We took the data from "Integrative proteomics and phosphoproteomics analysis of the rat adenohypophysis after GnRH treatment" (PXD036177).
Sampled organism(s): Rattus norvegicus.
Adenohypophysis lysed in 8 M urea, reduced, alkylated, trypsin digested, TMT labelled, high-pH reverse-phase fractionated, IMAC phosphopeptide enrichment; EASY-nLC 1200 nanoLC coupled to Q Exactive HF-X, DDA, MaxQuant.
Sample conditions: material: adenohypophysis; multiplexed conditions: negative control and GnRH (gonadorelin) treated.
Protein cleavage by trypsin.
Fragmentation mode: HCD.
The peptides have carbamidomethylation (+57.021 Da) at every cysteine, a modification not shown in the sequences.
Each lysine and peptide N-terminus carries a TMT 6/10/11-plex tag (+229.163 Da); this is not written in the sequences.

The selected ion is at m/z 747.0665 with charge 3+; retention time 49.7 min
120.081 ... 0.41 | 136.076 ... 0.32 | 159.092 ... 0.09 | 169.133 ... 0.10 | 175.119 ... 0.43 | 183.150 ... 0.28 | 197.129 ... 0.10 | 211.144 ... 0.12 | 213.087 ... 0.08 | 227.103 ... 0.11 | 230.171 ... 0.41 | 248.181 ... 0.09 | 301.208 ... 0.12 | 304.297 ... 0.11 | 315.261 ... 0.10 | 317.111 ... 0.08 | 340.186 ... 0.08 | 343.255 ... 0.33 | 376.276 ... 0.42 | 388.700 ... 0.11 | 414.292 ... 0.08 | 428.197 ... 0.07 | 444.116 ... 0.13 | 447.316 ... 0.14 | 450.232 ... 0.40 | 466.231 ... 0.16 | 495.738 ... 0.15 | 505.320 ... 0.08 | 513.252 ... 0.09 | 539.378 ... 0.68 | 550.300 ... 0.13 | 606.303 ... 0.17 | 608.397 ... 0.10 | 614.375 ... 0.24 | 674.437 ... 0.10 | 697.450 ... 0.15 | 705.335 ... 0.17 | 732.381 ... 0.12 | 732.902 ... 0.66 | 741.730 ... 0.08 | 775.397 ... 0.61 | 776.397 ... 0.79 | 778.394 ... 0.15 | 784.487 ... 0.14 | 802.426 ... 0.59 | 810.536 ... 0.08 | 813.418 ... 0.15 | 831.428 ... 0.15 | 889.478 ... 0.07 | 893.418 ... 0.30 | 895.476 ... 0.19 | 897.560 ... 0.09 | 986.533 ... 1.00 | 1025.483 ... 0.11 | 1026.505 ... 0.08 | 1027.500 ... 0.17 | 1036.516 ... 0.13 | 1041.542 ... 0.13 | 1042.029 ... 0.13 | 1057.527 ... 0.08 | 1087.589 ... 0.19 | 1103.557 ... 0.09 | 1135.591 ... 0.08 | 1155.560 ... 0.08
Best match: AIAELGIYPAVDPLDSTSR, carrying a sodium ion in place of a proton (+21.982 Da) at an undetermined site (prob. 40%)
Peaks accounted for:
120.081 ... 0.41 (n/a) | 136.076 ... 0.32 (Y immonium) | 159.092 ... 0.09 (n/a) | 169.133 ... 0.10 (n/a) | 175.119 ... 0.43 (y1) | 183.150 ... 0.28 (n/a) | 197.129 ... 0.10 (n/a) | 211.144 ... 0.12 (n/a) | 213.087 ... 0.08 (n/a) | 227.103 ... 0.11 (n/a) | 230.171 ... 0.41 (tag ion) | 248.181 ... 0.09 (n/a) | 301.208 ... 0.12 (b1) | 304.297 ... 0.11 (n/a) | 315.261 ... 0.10 (n/a) | 317.111 ... 0.08 (n/a) | 340.186 ... 0.08 (n/a) | 343.255 ... 0.33 (n/a) | 376.276 ... 0.42 (n/a) | 388.700 ... 0.11 (n/a) | 414.292 ... 0.08 (b2) | 428.197 ... 0.07 (n/a) | 444.116 ... 0.13 (n/a) | 447.316 ... 0.14 (n/a) | 450.232 ... 0.40 (y4) | 466.231 ... 0.16 (n/a) | 495.738 ... 0.15 (n/a) | 505.320 ... 0.08 (n/a) | 513.252 ... 0.09 (n/a) | 539.378 ... 0.68 (n/a) | 550.300 ... 0.13 (n/a) | 606.303 ... 0.17 (n/a) | 608.397 ... 0.10 (n/a) | 614.375 ... 0.24 (b4) | 674.437 ... 0.10 (n/a) | 697.450 ... 0.15 (n/a) | 705.335 ... 0.17 (n/a) | 732.381 ... 0.12 (n/a) | 732.902 ... 0.66 (n/a) | 741.730 ... 0.08 (n/a) | 775.397 ... 0.61 (y7) | 776.397 ... 0.79 (n/a) | 778.394 ... 0.15 (n/a) | 784.487 ... 0.14 (b6) | 802.426 ... 0.59 (n/a) | 810.536 ... 0.08 (n/a) | 813.418 ... 0.15 (y15(2+)) | 831.428 ... 0.15 (n/a) | 889.478 ... 0.07 (n/a) | 893.418 ... 0.30 (n/a) | 895.476 ... 0.19 (n/a) | 897.560 ... 0.09 (b7) | 986.533 ... 1.00 (n/a) | 1025.483 ... 0.11 (n/a) | 1026.505 ... 0.08 (n/a) | 1027.500 ... 0.17 (n/a) | 1036.516 ... 0.13 (n/a) | 1041.542 ... 0.13 (n/a) | 1042.029 ... 0.13 (n/a) | 1057.527 ... 0.08 (n/a) | 1087.589 ... 0.19 (n/a) | 1103.557 ... 0.09 (n/a) | 1135.591 ... 0.08 (n/a) | 1155.560 ... 0.08 (n/a)